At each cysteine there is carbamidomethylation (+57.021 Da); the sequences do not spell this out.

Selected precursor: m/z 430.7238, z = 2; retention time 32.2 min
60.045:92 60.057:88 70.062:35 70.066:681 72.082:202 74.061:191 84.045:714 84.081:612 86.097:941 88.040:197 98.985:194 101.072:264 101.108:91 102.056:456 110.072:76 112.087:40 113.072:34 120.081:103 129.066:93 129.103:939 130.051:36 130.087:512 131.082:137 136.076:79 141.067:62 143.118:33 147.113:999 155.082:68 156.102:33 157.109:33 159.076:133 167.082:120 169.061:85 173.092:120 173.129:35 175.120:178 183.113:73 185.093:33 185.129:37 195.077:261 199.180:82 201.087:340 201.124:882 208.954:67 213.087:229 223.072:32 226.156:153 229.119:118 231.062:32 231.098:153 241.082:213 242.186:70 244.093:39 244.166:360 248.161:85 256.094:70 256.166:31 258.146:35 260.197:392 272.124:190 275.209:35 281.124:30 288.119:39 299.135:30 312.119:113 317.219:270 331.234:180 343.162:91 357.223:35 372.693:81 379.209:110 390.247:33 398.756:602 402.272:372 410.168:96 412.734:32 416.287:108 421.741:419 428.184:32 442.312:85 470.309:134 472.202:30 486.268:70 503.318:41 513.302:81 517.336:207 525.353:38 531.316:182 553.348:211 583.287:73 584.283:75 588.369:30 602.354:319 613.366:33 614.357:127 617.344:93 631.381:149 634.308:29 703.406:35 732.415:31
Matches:
1. EEAEAALK, 0.99
Calculated monoisotopic mass: 859.4287 Da
Mass error: +5.0 ppm
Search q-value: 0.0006
From protein: Regulator of microtubule dynamics protein 3 (Rmdn3, Q3UJU9)
Neutral mass: 859.433 Da
Order not fixed by the main ion series: none
Fragment assignments:
m/z 147.11: y1+
m/z 260.20: y2+
m/z 331.23: y3+
m/z 402.27: y4+
m/z 531.32: y5+
m/z 602.35: y6+
m/z 129.10: y1-H2O+
m/z 130.09: y1-NH3+
m/z 242.19: y2-H2O+
m/z 513.30: y5-H2O+
m/z 241.08: b2-H2O+
m/z 312.12: b3-H2O+
m/z 102.06: a1+
m/z 231.10: a2+
m/z 256.17: int. AAL
m/z 272.12: int. AEA
m/z 343.16: int. AEAA
m/z 84.05: imm E-H2O
m/z 84.08: imm K-NH3
m/z 86.10: imm L/I
m/z 101.11: imm K
Probably co-isolated: QGSATVGLK (2+, m/z 430.75): y3+ 317.22, y4+ 416.29, y5+ 517.34, y6+ 588.37

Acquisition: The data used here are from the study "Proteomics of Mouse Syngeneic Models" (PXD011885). This one is from Mus musculus. Sample conditions: strain: F9; tumor type: teratocarcinoma; extract: membrane-enriched fraction. Enzymatic digestion was performed using trypsin. The instrument in this experiment was Q Exactive; ions were fragmented by HCD.